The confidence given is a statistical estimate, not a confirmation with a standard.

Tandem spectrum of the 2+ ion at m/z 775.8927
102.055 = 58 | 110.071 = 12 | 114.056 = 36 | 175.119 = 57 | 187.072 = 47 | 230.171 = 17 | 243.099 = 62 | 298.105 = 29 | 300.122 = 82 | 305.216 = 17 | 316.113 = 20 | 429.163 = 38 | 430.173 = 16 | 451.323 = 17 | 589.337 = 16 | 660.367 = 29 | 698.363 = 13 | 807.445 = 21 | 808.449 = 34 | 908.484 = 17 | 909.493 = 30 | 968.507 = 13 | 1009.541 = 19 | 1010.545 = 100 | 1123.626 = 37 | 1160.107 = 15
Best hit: (ac)-AEGEITTFAALTER
Estimated confidence: 0.99
Calculated mass: 1549.7624 Da
Precursor mass error: +5.4 ppm
Explained intensity: 62%
Bond coverage: 10 of 13
Precursor neutral mass: 1549.771 Da
Annotated peaks: E immonium = 102.055, b1+ = 114.056, y1+ = 175.119, int. EG = 187.072, b2+ = 243.099, int. EGE-H2O = 298.105, b3+ = 300.122, int. EGE = 316.113, b4+ = 429.163, y5+ = 589.337, y6+ = 660.367, y7+ = 807.445, y8+ = 908.484, y9+ = 1009.541

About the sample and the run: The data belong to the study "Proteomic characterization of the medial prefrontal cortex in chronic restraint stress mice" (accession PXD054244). The analysed material came from Mus musculus. Conditions of this sample: material: medial prefrontal cortex. Digestion enzyme: trypsin. Spectra from Orbitrap Fusion Lumos.